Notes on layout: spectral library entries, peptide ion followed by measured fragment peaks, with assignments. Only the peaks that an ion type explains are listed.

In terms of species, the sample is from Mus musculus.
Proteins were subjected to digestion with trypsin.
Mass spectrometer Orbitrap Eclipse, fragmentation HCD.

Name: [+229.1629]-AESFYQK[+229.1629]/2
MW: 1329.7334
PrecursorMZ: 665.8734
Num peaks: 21
120.081 5 F immonium
136.076 8 Y immonium
230.170 100 intact tag
273.212 19 a1
301.207 22 b1
376.276 25 y1
402.255 14 a2
430.250 32 b2
487.308 5 y2-NH3
489.287 10 a3
499.271 5 b3-H2O
504.334 15 y2
517.282 31 b3
646.339 6 b4-H2O
799.418 11 a5
814.465 6 y4
827.413 15 b5
901.497 9 y5
927.476 4 a6
955.471 8 b6
1030.540 5 y6
How sure: near certain

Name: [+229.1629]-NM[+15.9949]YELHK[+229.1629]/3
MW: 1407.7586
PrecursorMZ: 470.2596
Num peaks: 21
110.071 61 H immonium
136.076 42 Y immonium
230.170 66 intact tag
251.150 5 internal-LH
257.171 55 y2^2+
313.713 5 y3^2+
316.218 16 a1
344.213 50 b1
376.275 100 y1
427.250 37 b2-CH4SO
491.248 30 b2
513.334 50 y2
590.313 27 b3-CH4SO
626.316 6 a3
626.418 10 y3
654.311 10 b3
719.355 48 b4-CH4SO
755.358 4 a4
755.460 4 y4
783.353 10 b4
832.439 8 b5-CH4SO
How sure: near certain

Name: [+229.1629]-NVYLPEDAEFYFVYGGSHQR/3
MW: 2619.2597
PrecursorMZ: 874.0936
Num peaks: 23
110.071 18 H immonium
120.081 36 F immonium
136.076 26 Y immonium
175.119 14 y1
227.102 10 internal-PE
230.170 65 intact tag
342.129 45 internal-PED
344.213 15 b1
413.166 12 internal-PEDA
415.286 11 a2
443.281 32 b2
542.209 11 internal-PEDAE
606.344 68 b3
641.311 22 y6
691.433 10 a4
719.428 100 b4
804.374 31 y7
903.442 19 y8
945.523 7 b6
1050.510 24 y9
1060.550 17 b7
1213.573 12 y10
1260.629 15 b9
How sure: near certain

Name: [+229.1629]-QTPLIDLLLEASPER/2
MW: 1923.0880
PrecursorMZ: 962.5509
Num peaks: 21
175.119 35 y1
230.170 100 intact tag
330.234 41 a1
342.202 14 internal-LID
358.229 77 b1
384.188 28 y3-NH3
401.214 13 y3
431.281 17 a2
439.255 22 internal-PLID
459.276 42 b2
559.283 33 y5
669.413 21 b4
897.524 41 b6
914.495 10 y8
1010.607 15 b7
1027.578 58 y9
1123.692 13 b8
1142.605 17 y10
1255.688 11 y11
1465.824 55 y13
1566.874 14 y14
How sure: near certain

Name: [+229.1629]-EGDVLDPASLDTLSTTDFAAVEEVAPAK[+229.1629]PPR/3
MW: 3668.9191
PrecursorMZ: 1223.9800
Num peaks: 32
120.081 7 F immonium
169.097 6 internal-PA
175.119 9 y1
201.123 7 internal-SL
217.082 6 internal-DT
229.118 6 internal-LD
230.170 62 intact tag
238.118 12 internal-PAS-H2O
256.129 9 internal-PAS
352.198 7 y3-NH3
359.213 9 b1
369.225 15 y3
484.240 11 internal-PASLD
526.355 8 internal-PAK[+229.1629]
531.261 54 b3
597.392 8 internal-APAK[+229.1629]
630.329 24 b4
743.413 20 b5
858.440 100 b6
894.572 16 y6
965.608 11 y7
1026.529 9 b8
1064.676 6 y8
1095.551 8 b9-H2O
1113.562 6 b9
1193.718 7 y9
1194.721 8 y9 13C
1322.760 10 y10
1323.763 11 y10 13C
1341.671 5 b11
1421.829 6 y11
1422.831 6 y11 13C
How sure: near certain